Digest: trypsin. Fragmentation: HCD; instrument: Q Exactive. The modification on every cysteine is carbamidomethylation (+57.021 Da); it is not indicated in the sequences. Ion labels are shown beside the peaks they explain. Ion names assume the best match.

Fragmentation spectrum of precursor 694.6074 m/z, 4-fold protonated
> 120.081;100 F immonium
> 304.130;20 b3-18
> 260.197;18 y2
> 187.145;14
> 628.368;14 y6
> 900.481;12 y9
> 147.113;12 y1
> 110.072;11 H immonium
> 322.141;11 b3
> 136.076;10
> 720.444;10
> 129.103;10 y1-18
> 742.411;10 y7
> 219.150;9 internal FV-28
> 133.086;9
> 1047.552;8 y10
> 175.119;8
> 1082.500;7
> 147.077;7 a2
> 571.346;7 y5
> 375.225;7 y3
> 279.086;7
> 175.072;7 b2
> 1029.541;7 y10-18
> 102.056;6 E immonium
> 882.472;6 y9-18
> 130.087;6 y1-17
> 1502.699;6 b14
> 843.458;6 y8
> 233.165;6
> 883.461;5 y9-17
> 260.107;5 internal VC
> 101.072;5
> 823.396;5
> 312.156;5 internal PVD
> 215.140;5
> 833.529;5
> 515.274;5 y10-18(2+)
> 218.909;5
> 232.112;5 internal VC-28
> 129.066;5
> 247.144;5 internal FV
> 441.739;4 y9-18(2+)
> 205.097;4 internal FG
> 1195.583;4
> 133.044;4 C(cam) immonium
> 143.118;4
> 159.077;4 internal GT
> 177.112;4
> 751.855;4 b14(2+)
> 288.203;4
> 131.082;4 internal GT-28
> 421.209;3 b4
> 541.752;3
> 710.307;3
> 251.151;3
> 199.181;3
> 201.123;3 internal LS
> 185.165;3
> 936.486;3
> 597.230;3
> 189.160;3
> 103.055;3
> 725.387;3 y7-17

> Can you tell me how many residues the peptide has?
26 amino acid residues.

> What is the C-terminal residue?
It is lysine (K).

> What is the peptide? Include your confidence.
- SSFVCVLLSHGEEGIIFGTNGPVDLK - high, 99%